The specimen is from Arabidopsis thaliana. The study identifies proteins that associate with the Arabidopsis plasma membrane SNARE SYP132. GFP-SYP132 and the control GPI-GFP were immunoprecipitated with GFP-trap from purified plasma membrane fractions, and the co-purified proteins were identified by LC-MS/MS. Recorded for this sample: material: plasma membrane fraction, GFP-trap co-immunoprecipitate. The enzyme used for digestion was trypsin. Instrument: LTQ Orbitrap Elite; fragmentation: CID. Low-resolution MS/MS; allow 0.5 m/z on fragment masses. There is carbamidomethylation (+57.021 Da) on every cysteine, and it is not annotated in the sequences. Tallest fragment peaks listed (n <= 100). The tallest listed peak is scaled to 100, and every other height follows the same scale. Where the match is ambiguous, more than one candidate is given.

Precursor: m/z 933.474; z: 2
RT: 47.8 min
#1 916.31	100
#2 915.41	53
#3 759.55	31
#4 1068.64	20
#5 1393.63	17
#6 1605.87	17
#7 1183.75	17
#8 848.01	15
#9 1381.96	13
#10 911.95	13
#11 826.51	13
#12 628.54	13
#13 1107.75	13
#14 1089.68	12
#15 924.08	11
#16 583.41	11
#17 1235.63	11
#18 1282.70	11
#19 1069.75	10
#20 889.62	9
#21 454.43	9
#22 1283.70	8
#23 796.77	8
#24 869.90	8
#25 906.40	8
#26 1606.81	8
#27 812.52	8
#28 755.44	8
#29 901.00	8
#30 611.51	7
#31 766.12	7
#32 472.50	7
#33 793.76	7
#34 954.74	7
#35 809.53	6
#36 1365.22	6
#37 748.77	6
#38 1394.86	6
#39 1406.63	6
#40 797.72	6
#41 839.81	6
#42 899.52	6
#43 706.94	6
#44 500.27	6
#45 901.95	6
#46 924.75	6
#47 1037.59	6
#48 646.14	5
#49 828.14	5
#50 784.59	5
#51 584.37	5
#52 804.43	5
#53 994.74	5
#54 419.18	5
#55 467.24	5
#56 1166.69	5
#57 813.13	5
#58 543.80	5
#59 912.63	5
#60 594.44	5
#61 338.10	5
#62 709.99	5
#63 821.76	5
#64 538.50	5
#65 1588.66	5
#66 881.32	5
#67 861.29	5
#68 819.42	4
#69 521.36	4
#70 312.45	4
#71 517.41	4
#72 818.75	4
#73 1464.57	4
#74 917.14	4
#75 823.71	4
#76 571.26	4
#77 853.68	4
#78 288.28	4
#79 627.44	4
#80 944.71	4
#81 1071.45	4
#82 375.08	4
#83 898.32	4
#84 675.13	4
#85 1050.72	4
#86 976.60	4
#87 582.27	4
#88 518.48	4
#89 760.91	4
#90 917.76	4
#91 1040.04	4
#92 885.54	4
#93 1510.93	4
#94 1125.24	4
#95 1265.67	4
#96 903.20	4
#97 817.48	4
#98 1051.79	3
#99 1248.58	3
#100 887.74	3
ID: AVANQVVDNYYRPDLK with an M+1 precursor, probability 0.55; else AVAN(deam)QVVDNYYRPDLK, probability 0.25; else AVANQ(deam)VVDNYYRPDLK, probability 0.05
Explained peaks for the first candidate: 454.43 y4-H2O, 467.24 b5-NH3, 472.50 y4, 583.41 b6, 584.37 b6 M+1, 611.51 y5-NH3, 628.54 y5, 848.01 y14^2, 924.08 precursor-H2O^2, 954.74 y7, 1050.72 y8-H2O, 1068.64 y8, 1069.75 y8 M+1, 1166.69 y9-NH3, 1183.75 y9, 1265.67 y10-NH3, 1282.70 y10, 1283.70 y10 M+1, 1381.96 y11, 1393.63 b12, 1605.87 b14